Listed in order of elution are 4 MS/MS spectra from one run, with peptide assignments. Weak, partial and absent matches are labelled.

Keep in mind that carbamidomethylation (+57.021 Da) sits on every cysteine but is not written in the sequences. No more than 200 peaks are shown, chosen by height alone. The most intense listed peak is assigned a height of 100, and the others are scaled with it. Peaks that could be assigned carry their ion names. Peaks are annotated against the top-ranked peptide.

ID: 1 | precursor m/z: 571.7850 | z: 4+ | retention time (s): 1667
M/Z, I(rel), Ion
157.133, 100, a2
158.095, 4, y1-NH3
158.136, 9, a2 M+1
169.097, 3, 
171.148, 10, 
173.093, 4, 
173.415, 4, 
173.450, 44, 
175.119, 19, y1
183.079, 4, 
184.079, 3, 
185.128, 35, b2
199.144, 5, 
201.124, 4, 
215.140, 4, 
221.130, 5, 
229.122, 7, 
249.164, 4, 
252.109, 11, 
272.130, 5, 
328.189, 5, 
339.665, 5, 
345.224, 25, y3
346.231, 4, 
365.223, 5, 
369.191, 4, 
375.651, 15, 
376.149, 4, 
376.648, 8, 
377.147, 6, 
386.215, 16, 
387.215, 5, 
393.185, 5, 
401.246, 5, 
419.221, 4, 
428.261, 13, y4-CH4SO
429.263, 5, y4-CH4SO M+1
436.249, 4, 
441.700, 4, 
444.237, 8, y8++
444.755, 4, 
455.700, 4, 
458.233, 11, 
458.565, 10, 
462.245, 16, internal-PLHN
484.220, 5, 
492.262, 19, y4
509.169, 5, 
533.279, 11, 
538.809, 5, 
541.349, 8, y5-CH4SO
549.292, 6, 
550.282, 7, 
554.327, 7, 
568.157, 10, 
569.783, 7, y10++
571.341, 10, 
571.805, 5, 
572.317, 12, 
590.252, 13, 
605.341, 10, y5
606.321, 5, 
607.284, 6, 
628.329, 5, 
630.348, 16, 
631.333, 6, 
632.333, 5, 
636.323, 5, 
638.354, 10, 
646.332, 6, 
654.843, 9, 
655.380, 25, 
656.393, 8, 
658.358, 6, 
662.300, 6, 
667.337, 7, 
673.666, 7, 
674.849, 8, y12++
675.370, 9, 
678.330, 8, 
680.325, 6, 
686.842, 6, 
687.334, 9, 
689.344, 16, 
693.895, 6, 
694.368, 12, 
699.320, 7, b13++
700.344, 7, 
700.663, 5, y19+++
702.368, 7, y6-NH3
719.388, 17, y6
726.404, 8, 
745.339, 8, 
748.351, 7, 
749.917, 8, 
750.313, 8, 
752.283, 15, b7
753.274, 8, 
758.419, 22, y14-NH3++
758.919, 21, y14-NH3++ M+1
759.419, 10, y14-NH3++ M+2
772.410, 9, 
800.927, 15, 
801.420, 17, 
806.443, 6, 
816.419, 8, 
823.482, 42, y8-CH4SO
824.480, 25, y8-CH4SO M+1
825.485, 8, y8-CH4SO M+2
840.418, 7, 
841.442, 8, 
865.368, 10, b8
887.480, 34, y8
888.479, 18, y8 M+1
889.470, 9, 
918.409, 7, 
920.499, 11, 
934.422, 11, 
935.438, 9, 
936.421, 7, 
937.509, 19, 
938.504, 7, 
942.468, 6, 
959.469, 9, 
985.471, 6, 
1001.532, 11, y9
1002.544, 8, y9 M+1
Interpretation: AIEANNDLAPLHNPANLM[Oxidation]GIR with an aluminium ion in place of three protons (+23.958 Da) (unlocalised), 90%

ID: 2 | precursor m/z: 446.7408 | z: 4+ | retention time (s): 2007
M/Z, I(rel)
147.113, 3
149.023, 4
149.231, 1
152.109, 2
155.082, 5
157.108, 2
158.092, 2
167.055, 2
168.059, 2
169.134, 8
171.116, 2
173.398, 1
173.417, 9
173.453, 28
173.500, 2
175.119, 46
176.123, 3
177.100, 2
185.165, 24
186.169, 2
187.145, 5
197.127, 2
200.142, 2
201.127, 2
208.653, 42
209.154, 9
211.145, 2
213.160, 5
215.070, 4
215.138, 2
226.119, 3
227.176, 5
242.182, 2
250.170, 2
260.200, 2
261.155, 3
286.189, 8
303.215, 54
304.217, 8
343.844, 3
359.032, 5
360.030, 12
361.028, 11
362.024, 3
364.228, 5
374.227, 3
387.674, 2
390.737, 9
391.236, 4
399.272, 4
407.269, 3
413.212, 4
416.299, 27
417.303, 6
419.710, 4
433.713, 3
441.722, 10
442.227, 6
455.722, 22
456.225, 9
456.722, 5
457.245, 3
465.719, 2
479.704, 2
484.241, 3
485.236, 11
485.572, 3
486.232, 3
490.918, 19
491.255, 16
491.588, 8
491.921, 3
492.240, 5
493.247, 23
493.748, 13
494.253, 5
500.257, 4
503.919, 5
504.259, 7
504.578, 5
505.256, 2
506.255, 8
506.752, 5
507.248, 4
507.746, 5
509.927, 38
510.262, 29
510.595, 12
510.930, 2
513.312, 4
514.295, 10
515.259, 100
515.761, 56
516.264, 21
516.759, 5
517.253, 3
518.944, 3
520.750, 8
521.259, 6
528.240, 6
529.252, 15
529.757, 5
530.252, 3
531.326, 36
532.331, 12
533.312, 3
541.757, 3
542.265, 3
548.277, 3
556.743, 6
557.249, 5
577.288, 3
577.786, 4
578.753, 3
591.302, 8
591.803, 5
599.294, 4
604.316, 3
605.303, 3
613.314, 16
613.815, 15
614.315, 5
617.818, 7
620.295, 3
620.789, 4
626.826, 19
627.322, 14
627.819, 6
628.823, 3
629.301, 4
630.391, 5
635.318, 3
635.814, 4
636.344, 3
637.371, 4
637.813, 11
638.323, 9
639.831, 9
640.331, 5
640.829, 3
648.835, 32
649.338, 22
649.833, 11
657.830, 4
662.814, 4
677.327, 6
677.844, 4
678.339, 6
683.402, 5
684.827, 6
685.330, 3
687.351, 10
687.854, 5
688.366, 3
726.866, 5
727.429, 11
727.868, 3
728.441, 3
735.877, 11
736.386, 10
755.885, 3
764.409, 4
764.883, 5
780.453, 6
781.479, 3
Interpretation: unidentified

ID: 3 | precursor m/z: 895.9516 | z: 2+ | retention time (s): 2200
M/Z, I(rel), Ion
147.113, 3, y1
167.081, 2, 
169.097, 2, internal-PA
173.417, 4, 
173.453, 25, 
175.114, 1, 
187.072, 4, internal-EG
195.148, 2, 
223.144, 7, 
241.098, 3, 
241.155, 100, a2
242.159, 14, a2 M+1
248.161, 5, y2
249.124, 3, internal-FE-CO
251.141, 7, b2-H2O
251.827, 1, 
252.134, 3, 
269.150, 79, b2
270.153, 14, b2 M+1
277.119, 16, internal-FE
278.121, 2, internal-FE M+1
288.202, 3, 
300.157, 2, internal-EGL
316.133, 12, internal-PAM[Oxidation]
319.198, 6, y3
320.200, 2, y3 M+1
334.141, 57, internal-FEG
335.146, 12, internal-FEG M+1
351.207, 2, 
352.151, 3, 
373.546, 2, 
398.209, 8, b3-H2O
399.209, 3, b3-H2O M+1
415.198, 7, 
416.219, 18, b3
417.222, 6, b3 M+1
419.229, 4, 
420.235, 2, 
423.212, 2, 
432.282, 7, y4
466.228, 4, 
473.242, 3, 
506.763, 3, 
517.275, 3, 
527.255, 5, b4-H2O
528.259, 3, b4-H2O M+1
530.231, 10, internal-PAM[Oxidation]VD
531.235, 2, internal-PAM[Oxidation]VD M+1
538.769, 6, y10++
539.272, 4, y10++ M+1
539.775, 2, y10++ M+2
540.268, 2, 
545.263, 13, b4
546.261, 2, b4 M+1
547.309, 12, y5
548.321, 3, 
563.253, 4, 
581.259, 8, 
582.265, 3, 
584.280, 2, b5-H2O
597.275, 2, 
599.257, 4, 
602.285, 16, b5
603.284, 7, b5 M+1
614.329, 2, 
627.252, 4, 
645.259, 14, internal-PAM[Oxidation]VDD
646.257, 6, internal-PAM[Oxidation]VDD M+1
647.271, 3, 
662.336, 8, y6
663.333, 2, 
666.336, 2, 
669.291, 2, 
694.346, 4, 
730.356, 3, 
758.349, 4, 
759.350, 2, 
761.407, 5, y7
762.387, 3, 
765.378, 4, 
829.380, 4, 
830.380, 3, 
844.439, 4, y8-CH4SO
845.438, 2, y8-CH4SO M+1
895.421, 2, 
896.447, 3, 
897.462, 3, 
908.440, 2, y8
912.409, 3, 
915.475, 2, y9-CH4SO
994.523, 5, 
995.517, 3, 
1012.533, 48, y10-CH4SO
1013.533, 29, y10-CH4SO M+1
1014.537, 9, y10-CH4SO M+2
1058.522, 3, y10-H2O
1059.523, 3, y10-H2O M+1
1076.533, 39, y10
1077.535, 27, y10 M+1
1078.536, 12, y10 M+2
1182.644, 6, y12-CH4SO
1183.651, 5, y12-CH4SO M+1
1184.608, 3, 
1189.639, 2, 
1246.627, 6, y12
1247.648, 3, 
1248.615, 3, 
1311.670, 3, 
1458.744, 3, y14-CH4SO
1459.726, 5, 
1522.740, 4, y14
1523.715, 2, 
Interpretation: [Delta:H(2)C(2)]-EIFEGLPAM[Oxidation]VDDIATK, 90%
Intensity explained: 79%

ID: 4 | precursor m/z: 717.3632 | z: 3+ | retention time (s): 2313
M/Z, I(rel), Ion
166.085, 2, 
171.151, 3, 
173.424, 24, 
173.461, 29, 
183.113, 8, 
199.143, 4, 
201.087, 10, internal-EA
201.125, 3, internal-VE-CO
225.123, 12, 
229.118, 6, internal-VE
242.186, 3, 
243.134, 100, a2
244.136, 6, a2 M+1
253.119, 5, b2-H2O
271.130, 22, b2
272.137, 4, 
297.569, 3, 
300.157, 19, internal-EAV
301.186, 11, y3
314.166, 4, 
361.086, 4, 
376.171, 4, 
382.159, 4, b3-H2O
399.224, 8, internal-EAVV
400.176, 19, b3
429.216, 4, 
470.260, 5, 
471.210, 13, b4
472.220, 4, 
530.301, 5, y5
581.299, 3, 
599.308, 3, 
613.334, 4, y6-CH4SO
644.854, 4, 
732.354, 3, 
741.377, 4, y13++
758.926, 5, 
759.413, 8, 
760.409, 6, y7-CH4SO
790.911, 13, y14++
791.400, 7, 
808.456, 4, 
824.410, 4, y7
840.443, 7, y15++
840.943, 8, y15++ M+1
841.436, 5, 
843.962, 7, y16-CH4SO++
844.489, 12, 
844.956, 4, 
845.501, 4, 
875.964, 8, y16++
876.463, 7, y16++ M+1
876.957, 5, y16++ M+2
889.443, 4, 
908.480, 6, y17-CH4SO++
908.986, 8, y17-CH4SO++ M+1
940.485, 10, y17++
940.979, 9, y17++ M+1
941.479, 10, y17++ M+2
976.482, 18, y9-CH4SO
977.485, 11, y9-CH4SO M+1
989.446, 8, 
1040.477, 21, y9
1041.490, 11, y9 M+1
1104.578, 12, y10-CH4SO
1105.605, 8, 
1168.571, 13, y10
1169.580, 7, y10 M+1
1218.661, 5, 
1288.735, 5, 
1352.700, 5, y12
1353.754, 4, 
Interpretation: [Acetyl]-DIEAVVEALKSEFM[Oxidation]TQGPK, 75%

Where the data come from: organism=Fusobacterium nucleatum subsp. nucleatum ATCC 23726. Sample conditions: strain: ATCC 23726. Digestion was done with trypsin. The measurements used Orbitrap Fusion as the mass spectrometer and HCD for fragmentation.